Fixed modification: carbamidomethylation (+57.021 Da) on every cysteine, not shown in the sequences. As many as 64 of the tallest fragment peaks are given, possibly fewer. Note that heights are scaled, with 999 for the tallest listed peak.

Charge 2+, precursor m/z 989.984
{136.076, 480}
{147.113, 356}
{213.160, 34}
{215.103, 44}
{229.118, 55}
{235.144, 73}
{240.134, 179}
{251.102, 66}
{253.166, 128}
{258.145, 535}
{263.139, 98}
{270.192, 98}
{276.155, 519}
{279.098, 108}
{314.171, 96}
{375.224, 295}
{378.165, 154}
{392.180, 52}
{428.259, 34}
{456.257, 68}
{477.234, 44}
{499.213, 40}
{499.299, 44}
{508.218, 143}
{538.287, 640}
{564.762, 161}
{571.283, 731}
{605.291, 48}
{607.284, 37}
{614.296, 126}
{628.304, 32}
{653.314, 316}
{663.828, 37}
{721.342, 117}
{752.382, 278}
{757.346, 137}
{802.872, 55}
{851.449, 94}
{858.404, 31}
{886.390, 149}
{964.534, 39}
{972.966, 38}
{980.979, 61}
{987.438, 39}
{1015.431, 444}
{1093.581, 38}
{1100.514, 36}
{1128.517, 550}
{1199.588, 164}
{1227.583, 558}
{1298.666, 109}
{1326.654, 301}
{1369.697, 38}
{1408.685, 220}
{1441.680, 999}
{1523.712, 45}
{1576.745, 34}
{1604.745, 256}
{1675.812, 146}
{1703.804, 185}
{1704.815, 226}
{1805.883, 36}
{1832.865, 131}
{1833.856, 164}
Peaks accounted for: 1441.680 (b13), 571.283 (b5), 538.287 (y4), 1227.583 (b11), 1128.517 (b10), 258.145 (y2-H2O), 276.155 (y2), 136.076 (immonium Y), 1015.431 (b9), 147.113 (y1), 653.314 (y5), 1326.654 (b12), 375.224 (y3), 752.382 (y6), 1604.745 (b14), 1704.815 (b15 isotope), 1408.685 (y12), 1703.804 (b15), 1833.856 (b16 isotope), 1199.588 (a11), 564.762 (b10 2+), 378.165 (internal VDY), 886.390 (b8), 1675.812 (a15), 508.218 (b9 2+), 757.346 (b7), 1832.865 (b16), 253.166 (b2-NH3), 614.296 (b11 2+), 721.342 (b13 2+), 1298.666 (a12), 279.098 (internal DY), 270.192 (b2), 263.139 (internal YV), 314.171 (internal VVD), 851.449 (y7), 235.144 (internal YV-CO), 456.257 (b4), 251.102 (internal DY-CO), 980.979 (precursor-H2O 2+), 229.118 (internal VE), 802.872 (b14 2+), 392.180 (internal YVE), 605.291 (b11-H2O 2+), 1523.712 (y13), 477.234 (internal VVDY), 215.103 (internal VD), 499.213 (b9-H2O 2+), 987.438 (a9), 964.534 (y8), 1093.581 (y9), 663.828 (b12 2+), 1100.514 (a10), 428.259 (a4), 1576.745 (a14), 213.160 (internal LV), 628.304 (b6)
Candidate peptides: {"LRGEDGEEELVVDYVEK": "99%"}
Formula: C85H135N21O33
Monoisotopic mass: 1977.9531 Da
Share of listed intensity explained: 97%
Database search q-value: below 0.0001
From protein: 10-formyltetrahydrofolate dehydrogenase (aldh1l1, A0A8P4KKV0)
Taxon: Dicentrarchus labrax
Precursor neutral mass: 1977.953 Da
Order not shown by the fragments: L1-R2, G3-E4

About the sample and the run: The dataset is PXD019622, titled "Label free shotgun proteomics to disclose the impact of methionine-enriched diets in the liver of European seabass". Sampled organism(s): Dicentrarchus labrax. Recorded for this sample: material: liver; time: 85 days of feeding. Proteolysis: trypsin. Instrument for these spectra: Q Exactive.